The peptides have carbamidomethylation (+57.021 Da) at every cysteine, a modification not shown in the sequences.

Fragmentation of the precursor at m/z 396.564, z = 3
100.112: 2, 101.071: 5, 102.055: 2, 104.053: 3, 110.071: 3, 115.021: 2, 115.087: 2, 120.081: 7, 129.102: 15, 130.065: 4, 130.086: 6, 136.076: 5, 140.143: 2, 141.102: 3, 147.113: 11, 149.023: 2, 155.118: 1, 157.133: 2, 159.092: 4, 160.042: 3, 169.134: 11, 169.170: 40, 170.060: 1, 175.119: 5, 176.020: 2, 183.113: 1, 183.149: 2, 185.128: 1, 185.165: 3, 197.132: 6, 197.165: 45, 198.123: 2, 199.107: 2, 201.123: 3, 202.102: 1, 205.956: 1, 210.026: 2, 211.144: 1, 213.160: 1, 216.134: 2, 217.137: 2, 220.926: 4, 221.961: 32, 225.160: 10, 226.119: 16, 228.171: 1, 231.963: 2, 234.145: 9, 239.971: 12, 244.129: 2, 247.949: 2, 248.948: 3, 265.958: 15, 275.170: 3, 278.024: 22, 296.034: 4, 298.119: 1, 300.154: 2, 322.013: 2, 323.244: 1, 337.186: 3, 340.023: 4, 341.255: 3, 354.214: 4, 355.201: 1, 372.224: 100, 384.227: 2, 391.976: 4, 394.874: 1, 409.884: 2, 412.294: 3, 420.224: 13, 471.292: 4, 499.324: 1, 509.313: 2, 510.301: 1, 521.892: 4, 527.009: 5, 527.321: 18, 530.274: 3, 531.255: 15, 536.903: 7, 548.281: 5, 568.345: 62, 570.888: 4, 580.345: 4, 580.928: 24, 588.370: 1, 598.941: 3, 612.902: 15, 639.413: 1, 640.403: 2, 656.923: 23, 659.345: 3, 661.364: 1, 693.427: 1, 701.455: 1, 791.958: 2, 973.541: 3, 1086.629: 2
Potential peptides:
  KVLADLQWSK (90%)
Formula: C55H90N14O15 | Theoretical neutral mass: 1186.6710 Da | Explained intensity: 17% | Measured neutral mass: 1186.670 Da | Order taken from the database: K1-V2
Interpreted peaks:
* 147.11 = y1
* 234.15 = y2
* 420.22 = y3
* 548.28 = y4
* 661.36 = y5
* 228.17 = b2
* 341.26 = b3
* 412.29 = b4
* 527.32 = b5
* 640.40 = b6
* 129.10 = y1-H2O
* 130.09 = y1-NH3
* 216.13 = y2-H2O
* 202.10 = y3-NH3^2
* 530.27 = y4-H2O
* 531.26 = y4-NH3
* 211.14 = b2-NH3
* 323.24 = b3-H2O
* 509.31 = b5-H2O
* 499.32 = a5
* 101.07 = imm. Q
* 159.09 = imm. W

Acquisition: Peptides were produced with trypsin as the protease. Charge deconvolution was applied to those fragments whose charge was readable.